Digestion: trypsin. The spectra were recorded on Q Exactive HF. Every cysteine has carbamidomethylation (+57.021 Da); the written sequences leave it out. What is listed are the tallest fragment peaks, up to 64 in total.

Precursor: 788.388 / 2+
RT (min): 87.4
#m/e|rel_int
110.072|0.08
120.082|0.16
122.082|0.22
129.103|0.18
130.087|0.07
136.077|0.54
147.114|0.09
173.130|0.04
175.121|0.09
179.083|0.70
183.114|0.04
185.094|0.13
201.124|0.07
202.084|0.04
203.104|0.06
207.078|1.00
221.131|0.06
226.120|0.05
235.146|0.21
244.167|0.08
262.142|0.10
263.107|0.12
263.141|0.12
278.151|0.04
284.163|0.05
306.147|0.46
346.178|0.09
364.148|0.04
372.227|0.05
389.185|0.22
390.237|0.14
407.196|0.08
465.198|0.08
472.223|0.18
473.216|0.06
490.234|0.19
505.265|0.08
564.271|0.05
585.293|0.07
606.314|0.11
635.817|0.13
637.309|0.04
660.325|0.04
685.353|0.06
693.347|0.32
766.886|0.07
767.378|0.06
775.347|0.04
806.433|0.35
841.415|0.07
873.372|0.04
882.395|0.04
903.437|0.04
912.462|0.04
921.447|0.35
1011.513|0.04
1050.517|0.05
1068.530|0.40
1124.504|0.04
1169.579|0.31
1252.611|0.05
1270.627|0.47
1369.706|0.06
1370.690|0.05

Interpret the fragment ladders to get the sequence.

The precursor appears at m/z 788.388 with charge 2+; its neutral mass is 1574.761 Da.

Starting from water plus a proton (19.018), the y series reads from the C-terminus:
y1 147.114: +128.096 = K
y2 262.142: +115.028 = D
y3 390.237: +128.095 = K
y4 505.265: +115.028 = D
y5 606.314: +101.049 = T
y6 693.347: +87.033 = S
y7 806.433: +113.086 = L/I
y9 1068.530: +262.097 = a mass that would fit D + F, or M + M
y10 1169.579: +101.049 = T
y11 1270.627: +101.048 = T
y12 1369.706: +99.079 = V
Remaining mass between the last y ion and MH+: 206.06 = Y with the terminal +43.01

b-ion series, N-terminus onward, starting at 1.007 (a proton):
b1 207.078: +206.071 = Y with the terminal +43.01
b2 306.147: +99.069 = V
b3 407.196: +101.049 = T

Sequence with mass gaps: [Carbamyl]-YVTT{262.097}LSTDKDK. Leu and Ile weigh the same, so both are written L.

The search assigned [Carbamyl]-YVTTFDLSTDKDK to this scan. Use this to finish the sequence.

FD weighs 262.095, for the gap of 262.097.
The peptide's calculated mass is 1574.746 Da.

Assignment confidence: good, 85%
Marked peaks: 207.078 b1; 179.083 a1; 136.077 imm. Y; 1270.627 y11; 306.147 b2; 1068.530 y9; 806.433 y7; 693.347 y6; 1169.579 y10; 389.185 b3-H2O; 490.234 b4-H2O; 129.103 y1-H2O; 120.082 imm. F; 390.237 y3; 185.094 TT-H2O internal; 635.817 y11 2+; 263.107 FD internal; 606.314 y5; 262.142 y2; 147.114 y1; 407.196 b3; 505.265 y4; 465.198 TTFD internal; 130.087 y1-NH3; 585.293 y10 2+; 201.124 VT internal; 1369.706 y12; 685.353 y12 2+; 203.104 TT internal; 1050.517 y9-H2O; 372.227 y3-H2O; 1252.611 y11-H2O; 173.130 VT-CO internal; 637.309 b5-H2O; 278.151 a2; 183.114 VT-H2O internal